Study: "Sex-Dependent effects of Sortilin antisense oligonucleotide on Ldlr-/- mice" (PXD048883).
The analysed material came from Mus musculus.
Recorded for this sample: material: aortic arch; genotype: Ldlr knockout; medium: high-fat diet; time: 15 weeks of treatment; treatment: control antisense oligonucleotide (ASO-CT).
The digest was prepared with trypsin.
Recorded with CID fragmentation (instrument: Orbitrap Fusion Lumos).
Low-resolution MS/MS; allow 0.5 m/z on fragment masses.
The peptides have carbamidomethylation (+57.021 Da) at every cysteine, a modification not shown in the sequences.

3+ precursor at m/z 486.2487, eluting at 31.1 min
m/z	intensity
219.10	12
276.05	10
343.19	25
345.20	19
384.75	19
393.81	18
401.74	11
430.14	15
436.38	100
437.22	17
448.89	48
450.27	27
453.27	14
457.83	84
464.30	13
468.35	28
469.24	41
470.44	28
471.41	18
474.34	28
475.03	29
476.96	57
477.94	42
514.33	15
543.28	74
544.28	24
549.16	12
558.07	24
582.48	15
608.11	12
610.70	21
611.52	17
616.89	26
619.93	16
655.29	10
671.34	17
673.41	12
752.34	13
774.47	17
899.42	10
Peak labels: 343.19: y3 +PAR, 457.83: y10 2+, 619.93: y14 2+, 219.10: b2 +AF, 276.05: b3 +G, 543.28: b6 +PGL, 671.34: b7 +Q, 899.42: b10 +GGN, 450.27: b10 2+, 469.24: y5-H2O, 655.29: y7-NH3, 448.89: y10-H2O 2+, 476.96: b11-H2O 2+, 345.20: a4, 430.14: y4 or b5, 514.33: y11 2+ or b12 2+, 558.07: b13 2+ or y6, 544.28: b6 13C
Proposed sequence: AFGPGLQGGNAGSPAR (confidence 0.90)
Modifications: none | Formula: C62H97N21O20 | Intensity explained: 51% | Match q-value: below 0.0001 | Protein: Filamin-A (Flna, Q8BTM8) | Neutral mass: 1455.724 Da